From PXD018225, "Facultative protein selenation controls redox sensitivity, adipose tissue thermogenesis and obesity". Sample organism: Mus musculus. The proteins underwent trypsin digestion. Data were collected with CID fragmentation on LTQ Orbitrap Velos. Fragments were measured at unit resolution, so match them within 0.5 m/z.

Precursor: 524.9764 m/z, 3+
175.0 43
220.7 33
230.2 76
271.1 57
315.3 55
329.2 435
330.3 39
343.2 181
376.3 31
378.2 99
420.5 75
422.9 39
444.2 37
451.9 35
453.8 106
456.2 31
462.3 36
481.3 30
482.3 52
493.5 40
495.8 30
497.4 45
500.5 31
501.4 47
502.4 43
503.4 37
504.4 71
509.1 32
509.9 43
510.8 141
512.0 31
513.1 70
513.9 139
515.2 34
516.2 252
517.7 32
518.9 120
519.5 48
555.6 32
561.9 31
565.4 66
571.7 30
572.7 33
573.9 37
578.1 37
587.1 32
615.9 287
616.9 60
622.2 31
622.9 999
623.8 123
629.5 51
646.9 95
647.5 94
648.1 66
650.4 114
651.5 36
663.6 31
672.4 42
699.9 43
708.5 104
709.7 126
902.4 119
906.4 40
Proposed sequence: [TMT6plex]-LPPLPPREDGPR
Certainty: 99%
Formula: C68[13C]4H118N19[15N]O19
Theoretical neutral mass: 1571.8987 Da
Precursor mass error: +5.5 ppm
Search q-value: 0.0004
Protein match: Protein CREG1 (Creg1, O88668)
Species: Mus musculus
Precursor neutral mass: 1571.907 Da
Stretches of unproven order: P5-E8, G10-P11
Matched peaks:
m/z 175.0: y_1 +R
m/z 329.2: y_3 +GP
m/z 444.2: y_4 +D
m/z 462.3: y_8++
m/z 518.9: y_9++ +L
m/z 615.9: y_11++ +PP
m/z 343.2: b_1 +[TMT6plex]-L
m/z 650.4: b_4 +PPL
m/z 565.4: b_8++
m/z 622.9: b_9++ +D
m/z 699.9: b_11++ +GP
m/z 315.3: a_1